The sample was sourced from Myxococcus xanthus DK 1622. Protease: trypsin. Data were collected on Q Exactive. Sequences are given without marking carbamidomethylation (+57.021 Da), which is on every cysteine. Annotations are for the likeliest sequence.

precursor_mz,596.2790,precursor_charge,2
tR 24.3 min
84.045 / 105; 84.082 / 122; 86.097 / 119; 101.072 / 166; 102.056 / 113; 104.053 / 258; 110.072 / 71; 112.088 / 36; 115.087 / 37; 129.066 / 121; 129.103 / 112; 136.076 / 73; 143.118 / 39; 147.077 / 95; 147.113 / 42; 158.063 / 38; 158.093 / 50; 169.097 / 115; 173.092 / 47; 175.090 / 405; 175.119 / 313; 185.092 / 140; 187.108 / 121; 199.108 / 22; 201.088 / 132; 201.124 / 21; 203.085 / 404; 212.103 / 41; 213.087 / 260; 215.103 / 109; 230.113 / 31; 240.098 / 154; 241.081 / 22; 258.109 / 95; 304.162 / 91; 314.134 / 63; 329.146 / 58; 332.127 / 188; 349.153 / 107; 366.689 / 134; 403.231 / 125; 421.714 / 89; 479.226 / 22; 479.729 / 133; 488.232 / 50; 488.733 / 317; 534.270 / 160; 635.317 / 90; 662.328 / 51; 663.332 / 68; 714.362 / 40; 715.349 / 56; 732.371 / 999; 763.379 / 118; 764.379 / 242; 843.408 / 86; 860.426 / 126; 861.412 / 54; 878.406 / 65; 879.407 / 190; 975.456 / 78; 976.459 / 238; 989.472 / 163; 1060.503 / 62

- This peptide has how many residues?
  It contains 10 residues.

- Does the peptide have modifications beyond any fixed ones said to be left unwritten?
  No reportable modification.

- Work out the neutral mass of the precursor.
  1190.543 Da, where the mass equals 2 times (m/z − 1.00728).

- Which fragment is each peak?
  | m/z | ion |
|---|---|
| 84.045 | immonium E-H2O |
| 101.072 | immonium Q |
| 102.056 | immonium E |
| 104.053 | immonium M |
| 112.088 | immonium R-NH3 |
| 158.093 | y1-NH3 |
| 173.092 | int(AE-CO) |
| 175.090 | a2 |
| 175.119 | y1 |
| 199.108 | int(PT) |
| 201.088 | int(AE) |
| 203.085 | b2 |
| 230.113 | int(EQ-CO) |
| 240.098 | int(EQ-H2O) |
| 258.109 | int(EQ) |
| 304.162 | y2 |
| 329.146 | int(AEQ) |
| 332.127 | b3 |
| 366.689 | y6++ |
| 403.231 | y3 |
| 421.714 | y7-H2O++ |
| 534.270 | y4 |
| 635.317 | y5 |
| 714.362 | y6-H2O |
| 715.349 | y6-NH3 |
| 732.371 | y6 |
| 843.408 | y7-NH3 |
| 860.426 | y7 |
| 989.472 | y8 |
| 1060.503 | y9 |

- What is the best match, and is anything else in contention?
  MAEQPTMVER
Chance of being right: 99%

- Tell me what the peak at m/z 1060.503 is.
  m/z: 1060.503 | Ion: y9 | Description: the last 9 residues (AEQPTMVER), charge 1+

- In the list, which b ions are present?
  b2 and b3.

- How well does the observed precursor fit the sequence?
  m/z calculated: 596.2785. Resulting error: +0.9 ppm.